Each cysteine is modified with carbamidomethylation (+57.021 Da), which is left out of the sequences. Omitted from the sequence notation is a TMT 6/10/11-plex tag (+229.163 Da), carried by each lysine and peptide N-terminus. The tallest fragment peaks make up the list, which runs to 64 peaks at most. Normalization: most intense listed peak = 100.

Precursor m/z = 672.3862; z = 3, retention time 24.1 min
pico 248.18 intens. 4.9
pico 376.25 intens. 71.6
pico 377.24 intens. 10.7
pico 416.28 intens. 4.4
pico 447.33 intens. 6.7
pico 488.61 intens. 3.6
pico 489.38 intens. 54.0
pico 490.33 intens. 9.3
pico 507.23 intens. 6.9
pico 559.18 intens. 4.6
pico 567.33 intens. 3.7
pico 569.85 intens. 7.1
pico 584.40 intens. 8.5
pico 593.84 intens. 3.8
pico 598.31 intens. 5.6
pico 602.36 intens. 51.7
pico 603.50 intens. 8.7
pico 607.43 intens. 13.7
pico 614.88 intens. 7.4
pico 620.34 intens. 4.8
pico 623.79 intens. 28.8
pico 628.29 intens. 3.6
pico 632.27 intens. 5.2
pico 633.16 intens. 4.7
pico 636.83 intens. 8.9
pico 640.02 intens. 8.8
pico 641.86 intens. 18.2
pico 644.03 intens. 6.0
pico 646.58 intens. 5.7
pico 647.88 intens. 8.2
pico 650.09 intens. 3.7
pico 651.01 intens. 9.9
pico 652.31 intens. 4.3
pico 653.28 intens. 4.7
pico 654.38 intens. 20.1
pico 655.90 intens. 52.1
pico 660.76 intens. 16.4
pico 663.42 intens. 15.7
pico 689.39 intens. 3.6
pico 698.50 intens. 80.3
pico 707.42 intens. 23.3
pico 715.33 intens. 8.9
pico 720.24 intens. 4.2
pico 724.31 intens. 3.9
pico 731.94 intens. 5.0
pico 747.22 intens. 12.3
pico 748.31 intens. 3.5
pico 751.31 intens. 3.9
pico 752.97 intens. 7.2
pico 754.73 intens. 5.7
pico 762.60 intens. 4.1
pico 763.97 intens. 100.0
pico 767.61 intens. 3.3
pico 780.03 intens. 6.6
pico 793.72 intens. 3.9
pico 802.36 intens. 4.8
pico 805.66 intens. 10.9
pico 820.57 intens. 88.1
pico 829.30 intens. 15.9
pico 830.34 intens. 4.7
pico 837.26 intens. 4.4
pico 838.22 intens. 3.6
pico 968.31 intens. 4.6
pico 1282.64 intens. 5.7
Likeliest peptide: GIDANEPTEGSILLK
How sure: 0.99
Modified residues: only the fixed ones
Theoretical neutral mass: 2014.1352 Da
Mass error: +0.8 ppm
Intensity explained: 64%
Bond coverage: 6 of 14
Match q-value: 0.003
Organism: Homo sapiens
Neutral mass: 2014.137 Da
Assignments: 376.25 y1 | 489.38 y2 | 602.36 y3 | 802.36 y5 | 593.84 y9^2+ | 829.30 b6 | 607.43 b10^2+ | 651.01 b11^2+ | 707.42 b12^2+ | 763.97 b13^2+ | 820.57 b14^2+ | 584.40 y3-18 | 569.85 b9-18^2+ | 598.31 b10-18^2+ | 1282.64 b11-18 | 641.86 b11-18^2+ | 698.50 b12-18^2+ or y4-17 | 715.33 y4 or y11^2+ | 377.24 y1 iso1 | 490.33 y2 iso1 | 603.50 y3 iso1 | 830.34 b6 iso1

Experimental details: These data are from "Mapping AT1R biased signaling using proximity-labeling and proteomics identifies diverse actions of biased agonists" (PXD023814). The sample derives from Homo sapiens. Experimental condition: material: cells (streptavidin-enriched proximity-labeled proteins); genotype: doxycycline-inducible AT1R-APEX overexpression; extract: biotin-streptavidin enrichment; method: TMT multiplexed labeling, Orbitrap. Digestion enzyme: trypsin. Peptides were fragmented with CID. Fragments were measured at unit resolution, so match them within 0.5 m/z.